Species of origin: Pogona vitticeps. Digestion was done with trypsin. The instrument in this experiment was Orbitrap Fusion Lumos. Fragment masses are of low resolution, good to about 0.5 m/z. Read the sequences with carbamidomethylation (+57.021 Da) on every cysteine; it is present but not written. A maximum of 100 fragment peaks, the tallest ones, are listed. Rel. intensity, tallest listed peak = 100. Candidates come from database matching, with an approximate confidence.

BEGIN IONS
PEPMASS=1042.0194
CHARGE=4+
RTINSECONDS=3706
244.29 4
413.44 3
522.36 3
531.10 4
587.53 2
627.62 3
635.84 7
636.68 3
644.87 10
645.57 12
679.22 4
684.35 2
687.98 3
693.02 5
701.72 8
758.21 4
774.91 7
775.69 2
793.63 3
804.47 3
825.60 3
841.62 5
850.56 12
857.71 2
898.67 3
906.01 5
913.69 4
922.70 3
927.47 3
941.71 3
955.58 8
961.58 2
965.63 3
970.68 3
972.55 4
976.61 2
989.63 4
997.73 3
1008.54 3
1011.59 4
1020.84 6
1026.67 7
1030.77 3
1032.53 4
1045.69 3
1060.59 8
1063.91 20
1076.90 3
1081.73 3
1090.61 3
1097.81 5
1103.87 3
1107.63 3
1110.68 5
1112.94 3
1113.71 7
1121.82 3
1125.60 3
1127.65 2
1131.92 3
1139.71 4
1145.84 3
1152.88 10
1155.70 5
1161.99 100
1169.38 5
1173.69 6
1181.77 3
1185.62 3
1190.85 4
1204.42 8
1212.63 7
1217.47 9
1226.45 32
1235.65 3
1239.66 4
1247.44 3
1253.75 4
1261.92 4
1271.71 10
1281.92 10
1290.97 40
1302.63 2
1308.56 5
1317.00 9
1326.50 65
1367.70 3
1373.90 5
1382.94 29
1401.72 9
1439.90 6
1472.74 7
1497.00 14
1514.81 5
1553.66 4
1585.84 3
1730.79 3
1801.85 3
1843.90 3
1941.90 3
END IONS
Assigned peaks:
- 244.29: y2+
- 850.56: y10+
- 965.63: y11+
- 1125.60: y12+
- 1212.63: y13+
- 955.58: y19++
- 1161.99: y23++
- 1226.45: y24++
- 1290.97: y25++
- 1326.50: y26++
- 1382.94: y27++
- 1497.00: y29++
- 989.63: b8+
- 1060.59: b9+
- 1173.69: b10+
- 644.87: b11++
- 1401.72: b12+
- 701.72: b12++
- 1514.81: b13+
- 1585.84: b14+
- 1843.90: b16+
- 1107.63: y12-H2O+
- 1152.88: y23-H2O++
- 1281.92: y25-H2O++
- 972.55: b8-NH3+
- 1155.70: b10-H2O+
- 1271.71: b11-NH3+
- 1063.91: y21++ or b19++
- 1217.47: y24-H2O++ or y24-NH3++
Peptide call: QKEVNENFAIDLIAEEPVSEVETRVISCDGGGGALGHPK
Match confidence: 0.99
Other possibilities: none
Modified residues: only the fixed ones | Backbone bonds with an ion: 15 of 38 | Protein match: NADH dehydrogenase [ubiquinone] iron-sulfur protein 6, mitochondrial (NDUFS6, A0A6J0TWA4) | Location: 68-106